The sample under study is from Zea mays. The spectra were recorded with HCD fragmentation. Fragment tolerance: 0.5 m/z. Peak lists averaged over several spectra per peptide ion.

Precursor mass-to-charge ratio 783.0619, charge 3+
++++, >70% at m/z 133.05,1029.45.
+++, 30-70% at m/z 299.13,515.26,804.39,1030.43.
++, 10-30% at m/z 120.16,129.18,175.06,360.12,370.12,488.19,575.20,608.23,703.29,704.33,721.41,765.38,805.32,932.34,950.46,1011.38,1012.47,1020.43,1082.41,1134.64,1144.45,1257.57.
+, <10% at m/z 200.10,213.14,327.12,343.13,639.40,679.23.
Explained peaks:
175.06  y1 +R
360.12  y3 +QG
488.19  y4 +Q
575.20  y5 +S
703.29  y6 +Q
804.39  y7 +T
932.34  y8 +Q
1029.45  y9 +P
515.26  y9(2+)
1144.45  y10 +D
1257.57  y11 +L
299.13  b3 +NAI
370.12  b4 +A
343.13  y3-17
1011.38  y9-18
1012.47  y9-17
639.40  a7
704.33  y6+i
805.32  y7+i
1030.43  y9+i
Best hit: NAIAPLSM[+15.9949]YLLDPQTQSQQGR
How sure: 99%
Molecular formula: C100H163N29O34S; Intensity explained: 67%; Bond coverage: 12 of 20; Order taken from the database: N1-I3, P5-L10, Q19-G20